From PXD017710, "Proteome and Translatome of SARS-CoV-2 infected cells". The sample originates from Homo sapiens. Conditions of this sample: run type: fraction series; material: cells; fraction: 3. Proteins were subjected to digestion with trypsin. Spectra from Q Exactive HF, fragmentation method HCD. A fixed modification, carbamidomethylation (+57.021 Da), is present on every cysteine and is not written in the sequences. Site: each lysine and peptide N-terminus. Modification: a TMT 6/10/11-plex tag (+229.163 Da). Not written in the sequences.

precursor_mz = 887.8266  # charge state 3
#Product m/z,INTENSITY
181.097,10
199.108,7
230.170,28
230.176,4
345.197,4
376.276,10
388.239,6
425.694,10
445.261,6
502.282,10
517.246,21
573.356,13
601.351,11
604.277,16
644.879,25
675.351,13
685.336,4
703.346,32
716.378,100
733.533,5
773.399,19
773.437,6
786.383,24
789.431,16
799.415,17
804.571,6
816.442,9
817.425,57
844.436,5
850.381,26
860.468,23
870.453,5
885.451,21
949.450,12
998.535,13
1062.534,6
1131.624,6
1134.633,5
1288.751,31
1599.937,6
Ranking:
  DGDSVM[+15.9949]VLPTIPEEEAKK - high, 99%
Modifications: oxidation on M6
Precursor error: +1.1 ppm
Order not shown by the fragments: G2-D3, P9-I11, P12-E15
Peak annotations: 376.276: y1, 733.533: y2, 804.571: y3, 1288.751: y7, 644.879: y7++, 1599.937: y10, 345.197: b1, 517.246: b3, 604.277: b4, 703.346: b5, 850.381: b6, 949.450: b7, 1062.534: b8, 685.336: b5-H2O, 786.383: b6-CH4SO, 885.451: b7-CH4SO, 998.535: b8-CH4SO, 675.351: a5, 230.170: intact tag